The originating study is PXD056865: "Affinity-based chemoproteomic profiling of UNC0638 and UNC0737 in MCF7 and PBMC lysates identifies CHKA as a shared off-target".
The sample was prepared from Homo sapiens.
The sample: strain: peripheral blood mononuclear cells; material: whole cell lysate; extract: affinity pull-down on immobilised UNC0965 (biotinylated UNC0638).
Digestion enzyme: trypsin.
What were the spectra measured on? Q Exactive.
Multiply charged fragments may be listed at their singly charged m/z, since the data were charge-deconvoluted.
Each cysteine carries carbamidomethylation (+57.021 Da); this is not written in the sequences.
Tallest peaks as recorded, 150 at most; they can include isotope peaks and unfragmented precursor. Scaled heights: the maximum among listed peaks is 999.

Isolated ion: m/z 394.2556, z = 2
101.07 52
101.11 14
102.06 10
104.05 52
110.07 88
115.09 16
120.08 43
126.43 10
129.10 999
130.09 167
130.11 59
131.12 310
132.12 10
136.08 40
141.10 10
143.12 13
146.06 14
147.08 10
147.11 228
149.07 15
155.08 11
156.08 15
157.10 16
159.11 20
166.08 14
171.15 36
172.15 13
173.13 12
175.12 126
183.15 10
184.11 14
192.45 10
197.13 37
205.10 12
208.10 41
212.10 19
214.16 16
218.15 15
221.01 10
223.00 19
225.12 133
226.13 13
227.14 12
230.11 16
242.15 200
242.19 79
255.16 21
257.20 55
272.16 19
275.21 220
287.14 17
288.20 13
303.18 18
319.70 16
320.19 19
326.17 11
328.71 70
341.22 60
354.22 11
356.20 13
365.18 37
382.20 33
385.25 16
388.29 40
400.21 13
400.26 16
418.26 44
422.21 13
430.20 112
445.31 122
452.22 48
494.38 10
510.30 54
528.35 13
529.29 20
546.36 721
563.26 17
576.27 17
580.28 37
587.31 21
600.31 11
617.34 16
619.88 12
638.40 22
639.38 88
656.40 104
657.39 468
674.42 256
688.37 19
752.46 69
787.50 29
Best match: IQTGLKK
Estimated confidence: secure, 99%
Modifications: none
Formula: C35H66N10O10
Calculated mass: 786.4963 Da
Mass error: +0.4 ppm
Bonds covered: 6 of 6
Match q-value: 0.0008
Source protein: Ras GTPase-activating-like protein IQGAP1 (IQGAP1, P46940)
Organism: Homo sapiens
Measured neutral mass: 786.497 Da
Identified fragments:
147.11	y1
275.21	y2
388.29	y3
445.31	y4
546.36	y5
674.42	y6
242.15	b2
400.21	b4
129.10	y1-H2O
130.09	y1-NH3
257.20	y2-H2O
528.35	y5-H2O
656.40	y6-H2O
657.39	y6-NH3
328.71	y6-H2O^2
225.12	b2-NH3
326.17	b3-NH3
382.20	b4-H2O
214.16	a2
385.25	prec-H2O^2
787.50	prec
212.10	QT-H2O internal
230.11	QT internal
242.19	LK internal
272.16	TGL internal
287.14	QTG internal
101.07	Q immonium
101.11	K immonium
130.11	y1-H2O M+1
226.13	b2-NH3 M+1